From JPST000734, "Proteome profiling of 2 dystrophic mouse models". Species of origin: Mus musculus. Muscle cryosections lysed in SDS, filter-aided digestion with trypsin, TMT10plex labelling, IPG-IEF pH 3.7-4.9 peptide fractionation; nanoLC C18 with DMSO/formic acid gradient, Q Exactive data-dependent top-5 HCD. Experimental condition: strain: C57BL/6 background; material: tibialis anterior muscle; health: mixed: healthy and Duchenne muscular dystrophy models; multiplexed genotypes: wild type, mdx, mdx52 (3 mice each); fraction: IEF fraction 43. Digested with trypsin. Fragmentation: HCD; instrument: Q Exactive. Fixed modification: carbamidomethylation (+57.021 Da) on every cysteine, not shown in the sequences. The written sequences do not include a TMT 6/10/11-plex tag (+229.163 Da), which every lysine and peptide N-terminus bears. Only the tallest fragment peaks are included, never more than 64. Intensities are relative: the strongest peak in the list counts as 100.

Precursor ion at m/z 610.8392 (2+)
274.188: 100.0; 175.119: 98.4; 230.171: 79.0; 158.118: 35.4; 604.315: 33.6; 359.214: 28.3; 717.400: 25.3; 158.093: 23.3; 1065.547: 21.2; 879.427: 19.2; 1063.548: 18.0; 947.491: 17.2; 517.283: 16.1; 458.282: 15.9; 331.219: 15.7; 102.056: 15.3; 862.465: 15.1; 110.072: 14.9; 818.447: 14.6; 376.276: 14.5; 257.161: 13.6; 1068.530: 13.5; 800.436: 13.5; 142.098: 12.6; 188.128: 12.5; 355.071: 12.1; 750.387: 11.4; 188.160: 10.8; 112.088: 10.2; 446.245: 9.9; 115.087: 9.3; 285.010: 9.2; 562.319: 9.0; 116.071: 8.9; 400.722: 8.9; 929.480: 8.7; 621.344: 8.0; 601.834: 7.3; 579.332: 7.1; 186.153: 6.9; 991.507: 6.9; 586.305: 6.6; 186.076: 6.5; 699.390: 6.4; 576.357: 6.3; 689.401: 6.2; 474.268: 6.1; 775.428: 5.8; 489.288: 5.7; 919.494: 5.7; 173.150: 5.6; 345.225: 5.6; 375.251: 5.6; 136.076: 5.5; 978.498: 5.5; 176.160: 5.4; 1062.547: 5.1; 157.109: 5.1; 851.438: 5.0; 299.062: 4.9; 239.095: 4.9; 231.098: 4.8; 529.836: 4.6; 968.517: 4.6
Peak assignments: y1 175.119, y2 274.188, y7 775.428, y8 862.465, b1 359.214, b2 446.245, b3 517.283, b4 604.315, b5 717.400, b6 818.447, b7 947.491, y1-H2O 157.109, y1-NH3 158.093, y2-NH3 257.161, b4-H2O 586.305, b5-H2O 699.390, b6-H2O 800.436, b7-H2O 929.480, a1 331.219, a3 489.288, a5 689.401, a7 919.494, precursor-H2O++ 601.834, internal TE 231.098, imm(E) 102.056, imm(R-NH3) 112.088, whole tag 230.171
Peptide: ESASLTEVR (confidence 0.99)
Mods: only the fixed ones; Molecular formula: C48[13C]4H90N13[15N]O19; Monoisotopic mass: 1219.6611 Da; Backbone bonds with an ion: 8 of 8; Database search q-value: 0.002; Neutral mass: 1219.664 Da; Peptide ends: one end was not made by the enzyme